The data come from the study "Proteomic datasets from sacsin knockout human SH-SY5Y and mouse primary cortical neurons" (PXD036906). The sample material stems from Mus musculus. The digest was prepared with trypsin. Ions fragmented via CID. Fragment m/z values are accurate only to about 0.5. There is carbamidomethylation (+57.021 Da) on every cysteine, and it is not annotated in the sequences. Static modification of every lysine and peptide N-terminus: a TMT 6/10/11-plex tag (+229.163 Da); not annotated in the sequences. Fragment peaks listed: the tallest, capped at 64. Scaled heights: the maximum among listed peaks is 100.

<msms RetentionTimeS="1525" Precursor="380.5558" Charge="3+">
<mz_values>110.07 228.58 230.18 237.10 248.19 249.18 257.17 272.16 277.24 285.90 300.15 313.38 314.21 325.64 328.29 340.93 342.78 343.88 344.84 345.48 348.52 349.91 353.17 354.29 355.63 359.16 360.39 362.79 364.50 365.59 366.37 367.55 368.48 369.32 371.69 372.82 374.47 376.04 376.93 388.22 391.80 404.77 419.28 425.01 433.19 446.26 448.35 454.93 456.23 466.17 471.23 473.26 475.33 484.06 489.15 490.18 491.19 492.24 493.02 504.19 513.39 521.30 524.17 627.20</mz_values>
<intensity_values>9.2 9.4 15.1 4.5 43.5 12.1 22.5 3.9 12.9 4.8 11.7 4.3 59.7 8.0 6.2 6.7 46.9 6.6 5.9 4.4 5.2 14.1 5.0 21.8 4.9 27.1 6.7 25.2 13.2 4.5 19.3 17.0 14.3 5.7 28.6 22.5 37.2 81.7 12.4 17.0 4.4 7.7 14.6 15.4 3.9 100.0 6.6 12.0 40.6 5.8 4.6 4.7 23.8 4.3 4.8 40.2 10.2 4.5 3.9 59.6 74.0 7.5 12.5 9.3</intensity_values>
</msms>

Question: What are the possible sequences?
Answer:
- FIHGPSPR - 0.98

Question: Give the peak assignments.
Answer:
272.16 y(2) +PR
359.16 y(3) +S
456.23 y(4) +P
228.58 y(4)^2+
513.39 y(5) +G
257.17 y(5)^2+
325.64 y(6)^2+ +H
490.18 b(2) +FI
627.20 b(3) +H
314.21 b(3)^2+
342.78 b(4)^2+ +G
374.47 prec-18^3+
110.07 Imm-H
491.19 b(2) M+1

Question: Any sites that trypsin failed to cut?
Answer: It has none.

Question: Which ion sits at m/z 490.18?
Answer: m/z 490.18 is identified as b(2), representing the first 2 residues (FI), charge 1+.